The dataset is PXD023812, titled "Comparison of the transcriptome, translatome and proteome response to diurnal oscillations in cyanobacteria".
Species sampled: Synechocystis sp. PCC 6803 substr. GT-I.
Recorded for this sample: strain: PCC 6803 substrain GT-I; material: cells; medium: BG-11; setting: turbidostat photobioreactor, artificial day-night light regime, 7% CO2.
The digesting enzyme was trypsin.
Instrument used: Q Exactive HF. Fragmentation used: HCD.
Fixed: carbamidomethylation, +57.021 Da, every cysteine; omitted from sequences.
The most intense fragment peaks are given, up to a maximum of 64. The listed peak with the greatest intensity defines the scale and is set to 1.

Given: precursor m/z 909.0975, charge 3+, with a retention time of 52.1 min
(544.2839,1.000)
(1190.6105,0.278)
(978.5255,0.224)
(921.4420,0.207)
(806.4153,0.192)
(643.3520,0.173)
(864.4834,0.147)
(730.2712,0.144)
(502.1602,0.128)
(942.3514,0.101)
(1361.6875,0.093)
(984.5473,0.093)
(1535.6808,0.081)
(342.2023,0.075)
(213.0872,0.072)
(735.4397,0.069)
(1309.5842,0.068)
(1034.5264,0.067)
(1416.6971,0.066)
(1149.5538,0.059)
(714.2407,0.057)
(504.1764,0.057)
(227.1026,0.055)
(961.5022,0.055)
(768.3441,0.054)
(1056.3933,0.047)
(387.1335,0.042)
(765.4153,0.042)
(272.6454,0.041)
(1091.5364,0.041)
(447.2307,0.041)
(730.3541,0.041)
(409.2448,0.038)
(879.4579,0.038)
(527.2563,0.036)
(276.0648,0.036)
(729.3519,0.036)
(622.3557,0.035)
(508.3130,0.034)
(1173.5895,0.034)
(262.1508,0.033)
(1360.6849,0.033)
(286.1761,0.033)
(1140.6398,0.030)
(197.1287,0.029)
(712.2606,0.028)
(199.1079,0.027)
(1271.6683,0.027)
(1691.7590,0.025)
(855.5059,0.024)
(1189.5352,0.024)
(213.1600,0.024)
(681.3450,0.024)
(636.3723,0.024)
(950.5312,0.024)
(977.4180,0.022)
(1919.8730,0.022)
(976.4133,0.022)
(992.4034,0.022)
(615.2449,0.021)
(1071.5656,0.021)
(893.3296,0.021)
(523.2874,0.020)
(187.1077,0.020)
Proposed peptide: VPPTINLENPDPECDLDYVPGQSR [firm, 99%]
Elemental formula: C117H181N31O42S; Calculated monoisotopic mass: 2724.2701 Da; Protein: 3-oxoacyl-[acyl-carrier-protein] synthase 2 (fabF, P73283); Observed mass: 2724.271 Da
Fragment ions: 197.1287: b2; 199.1079: int PT; 213.0872: int PD; 227.1026: int PE; 262.1508: y2; 272.6454: y5^2+; 276.0648: int CD; 387.1335: int PEC; 409.2448: int PPTI; 447.2307: y4; 502.1602: int DPEC; 504.1764: int CDLD; 508.3130: b5; 523.2874: int PPTIN; 527.2563: y5-NH3; 544.2839: y5; 615.2449: int PECDL; 622.3557: b6; 636.3723: int PPTINL; 643.3520: y6; 714.2407: int PDPECD; 730.2712: int PECDLD; 735.4397: b7; 768.3441: y13^2+; 806.4153: y7; 864.4834: b8; 921.4420: y8; 950.5312: a9; 961.5022: b9-NH3; 978.5255: b9; 1034.5264: y9; 1149.5538: y10; 1173.5895: b11-NH3; 1190.6105: b11; 1309.5842: y11; 1416.6971: b13; 1535.6808: y13; 1691.7590: b15; 1919.8730: b17